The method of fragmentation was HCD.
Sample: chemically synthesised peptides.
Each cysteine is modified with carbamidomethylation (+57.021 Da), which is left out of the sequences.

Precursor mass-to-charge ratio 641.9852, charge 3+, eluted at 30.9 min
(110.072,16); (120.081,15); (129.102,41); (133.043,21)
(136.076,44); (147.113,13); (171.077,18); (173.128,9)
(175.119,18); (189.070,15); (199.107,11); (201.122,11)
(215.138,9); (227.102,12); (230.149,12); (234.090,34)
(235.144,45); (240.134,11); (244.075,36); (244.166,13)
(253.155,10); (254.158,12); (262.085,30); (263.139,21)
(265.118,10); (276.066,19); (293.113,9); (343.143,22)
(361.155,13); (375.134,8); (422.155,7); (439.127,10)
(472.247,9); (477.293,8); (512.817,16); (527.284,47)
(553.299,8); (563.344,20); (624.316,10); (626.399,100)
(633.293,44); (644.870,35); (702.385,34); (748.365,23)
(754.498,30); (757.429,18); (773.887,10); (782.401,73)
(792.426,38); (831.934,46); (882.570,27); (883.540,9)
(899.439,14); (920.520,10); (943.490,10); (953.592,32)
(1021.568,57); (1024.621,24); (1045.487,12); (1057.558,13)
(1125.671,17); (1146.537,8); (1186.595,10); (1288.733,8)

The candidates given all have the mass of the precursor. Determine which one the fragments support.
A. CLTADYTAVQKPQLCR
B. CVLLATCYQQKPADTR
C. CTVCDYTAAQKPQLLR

The answer is C.

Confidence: very strong, 99%
Fragment ions: y1 +R = 175.119, y5 = 626.399, y6 +K = 754.498, y8 +AQ = 953.592, y8^2 = 477.293, y9 +A = 1024.621, y9^2 = 512.817, y10 +T = 1125.671, y10^2 = 563.344, y11 +Y = 1288.733, y11^2 = 644.870, y12^2 +D = 702.385, y13^2 +C = 782.401, y14^2 +V = 831.934, b2 +CT = 262.085, b3 +V = 361.155, y13-NH3^2 = 773.887, b2-H2O = 244.075, b3-H2O = 343.143, a1 = 133.043, a2 = 234.090, int TV-CO = 173.128, int TV = 201.122, int YT = 265.118, int CD = 276.066, int VCD = 375.134, int CDY = 439.127, immonium Y = 136.076